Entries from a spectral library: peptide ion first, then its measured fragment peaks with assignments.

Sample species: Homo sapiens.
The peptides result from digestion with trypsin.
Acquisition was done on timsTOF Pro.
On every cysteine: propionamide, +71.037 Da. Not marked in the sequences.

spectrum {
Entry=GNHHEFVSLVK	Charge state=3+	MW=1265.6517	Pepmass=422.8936
#	mass	Relative intensity	label
1	228.167	0.203
2	244.168	0.294
3	249.100	0.154
4	275.129	0.191
5	282.185	0.179
6	291.123	0.150	b3-H2O
7	292.109	0.137	b3-NH3
8	309.138	0.335
9	339.141	0.193
10	339.151	0.207
11	347.662	0.245
12	348.159	0.338
13	359.260	0.129	y3
14	361.650	0.156	b6^2+
15	374.667	0.129
16	388.686	0.179
17	397.173	0.148
18	397.189	0.304
19	401.165	0.249
20	411.688	0.126
21	418.201	0.348
22	432.690	0.134
23	440.707	0.161
24	446.190	0.417	b4
25	446.299	1.000	y4
26	469.211	0.147
27	484.163	0.129
28	486.213	0.216
29	504.284	0.209
30	531.215	0.134
31	539.252	0.127
32	546.261	0.163
33	546.372	0.185
34	547.242	0.173
35	551.234	0.127	internal-HHEF
36	558.210	0.408	b5-NH3
37	560.212	0.129
38	564.253	0.183
39	575.230	0.845	b5
40	601.298	0.146
41	622.311	0.130
42	659.267	0.189
43	661.321	0.138
44	677.285	0.238
45	688.258	0.127
46	695.388	0.128
47	705.272	0.168	b6-NH3
48	722.297	0.872	b6
49	730.368	0.358
50	730.385	0.144
51	747.365	0.160
52	750.385	0.185
53	763.324	0.146
54	776.349	0.166
55	777.346	0.338
56	803.357	0.309	b7-H2O
57	806.346	0.140
58	820.383	0.180
59	822.381	0.182
60	833.367	0.144
61	855.343	0.291
62	873.363	0.362
63	890.386	0.658	b8-H2O
64	909.405	0.188
}
Match confidence: very high